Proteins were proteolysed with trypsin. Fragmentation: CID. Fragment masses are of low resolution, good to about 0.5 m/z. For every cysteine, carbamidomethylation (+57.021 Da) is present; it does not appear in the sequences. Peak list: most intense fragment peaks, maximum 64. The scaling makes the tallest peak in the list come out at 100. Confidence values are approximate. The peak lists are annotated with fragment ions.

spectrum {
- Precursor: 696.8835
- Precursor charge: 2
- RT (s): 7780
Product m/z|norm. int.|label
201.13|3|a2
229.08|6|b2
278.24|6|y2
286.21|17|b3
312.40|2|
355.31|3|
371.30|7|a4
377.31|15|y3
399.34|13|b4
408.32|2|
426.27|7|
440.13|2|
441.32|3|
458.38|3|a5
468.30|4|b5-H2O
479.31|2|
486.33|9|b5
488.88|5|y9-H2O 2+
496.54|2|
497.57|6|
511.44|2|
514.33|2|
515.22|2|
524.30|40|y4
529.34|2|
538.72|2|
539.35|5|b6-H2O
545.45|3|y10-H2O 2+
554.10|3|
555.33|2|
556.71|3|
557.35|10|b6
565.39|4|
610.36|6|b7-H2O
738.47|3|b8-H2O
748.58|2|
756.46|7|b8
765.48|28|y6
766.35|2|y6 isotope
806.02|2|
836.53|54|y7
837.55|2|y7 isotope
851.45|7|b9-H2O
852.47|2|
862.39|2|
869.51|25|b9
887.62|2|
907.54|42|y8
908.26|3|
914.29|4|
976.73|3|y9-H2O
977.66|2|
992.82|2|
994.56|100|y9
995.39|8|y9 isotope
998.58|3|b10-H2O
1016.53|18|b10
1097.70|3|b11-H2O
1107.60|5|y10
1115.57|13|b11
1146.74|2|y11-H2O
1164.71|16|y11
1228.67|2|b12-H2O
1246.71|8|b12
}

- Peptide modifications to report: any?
  None to report.

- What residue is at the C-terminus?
  It is lysine (K).

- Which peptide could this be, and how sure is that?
    DLGLSAAQIFVMK | firm

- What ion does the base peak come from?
  For m/z 994.56, the assignment is y9: the last 9 residues (SAAQIFVMK), charge 1+.